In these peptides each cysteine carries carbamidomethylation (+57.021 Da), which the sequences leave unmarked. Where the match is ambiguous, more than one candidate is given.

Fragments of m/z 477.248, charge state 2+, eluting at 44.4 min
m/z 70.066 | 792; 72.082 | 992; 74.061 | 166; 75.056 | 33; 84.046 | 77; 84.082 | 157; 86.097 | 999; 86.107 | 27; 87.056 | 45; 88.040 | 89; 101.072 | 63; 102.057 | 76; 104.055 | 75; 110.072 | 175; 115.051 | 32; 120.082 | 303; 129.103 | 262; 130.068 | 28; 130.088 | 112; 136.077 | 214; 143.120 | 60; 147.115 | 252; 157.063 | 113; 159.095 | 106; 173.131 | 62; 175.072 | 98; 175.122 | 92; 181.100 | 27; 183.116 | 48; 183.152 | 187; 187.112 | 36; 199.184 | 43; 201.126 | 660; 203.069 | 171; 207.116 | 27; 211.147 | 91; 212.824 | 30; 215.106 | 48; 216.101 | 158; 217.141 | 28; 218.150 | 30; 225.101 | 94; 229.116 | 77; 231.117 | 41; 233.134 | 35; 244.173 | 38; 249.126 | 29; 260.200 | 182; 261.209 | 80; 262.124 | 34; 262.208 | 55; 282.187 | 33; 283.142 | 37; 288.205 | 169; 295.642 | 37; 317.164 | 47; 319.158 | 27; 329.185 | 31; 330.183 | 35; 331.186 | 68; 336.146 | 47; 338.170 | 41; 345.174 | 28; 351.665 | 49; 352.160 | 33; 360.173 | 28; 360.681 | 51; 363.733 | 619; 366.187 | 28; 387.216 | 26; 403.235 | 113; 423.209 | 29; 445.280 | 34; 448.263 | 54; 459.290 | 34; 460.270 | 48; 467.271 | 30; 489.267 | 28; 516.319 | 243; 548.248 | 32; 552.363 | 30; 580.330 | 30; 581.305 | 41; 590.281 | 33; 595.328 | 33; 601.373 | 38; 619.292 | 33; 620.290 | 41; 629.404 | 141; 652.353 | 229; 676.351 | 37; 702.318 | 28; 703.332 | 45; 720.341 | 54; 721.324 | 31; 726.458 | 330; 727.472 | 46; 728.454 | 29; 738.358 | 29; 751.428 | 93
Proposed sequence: SDVGFGMLK, 85%
Modified residues: none; Explained intensity: 37%; Species: Homo sapiens; Stretches of unproven order: S1-D2, G6-M7
Peak labels: 72.082 Imm-V, 84.082 Imm-K-NH3, 86.097 Imm-L/I, 88.040 Imm-D, 104.055 Imm-M, 120.082 Imm-F, 129.103 y1-H2O+, 130.088 y1-NH3+, 147.115 y1+, 175.072 a2+, 203.069 b2+, 260.200 y2+, 448.263 y4+, 595.328 y5+, 652.353 y6+, 751.428 y7+

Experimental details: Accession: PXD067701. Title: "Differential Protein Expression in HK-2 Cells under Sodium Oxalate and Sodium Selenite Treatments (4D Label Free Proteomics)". The sample was obtained from Homo sapiens. Proteins were proteolysed with trypsin. MS2 spectra: HCD, acquired on Q Exactive.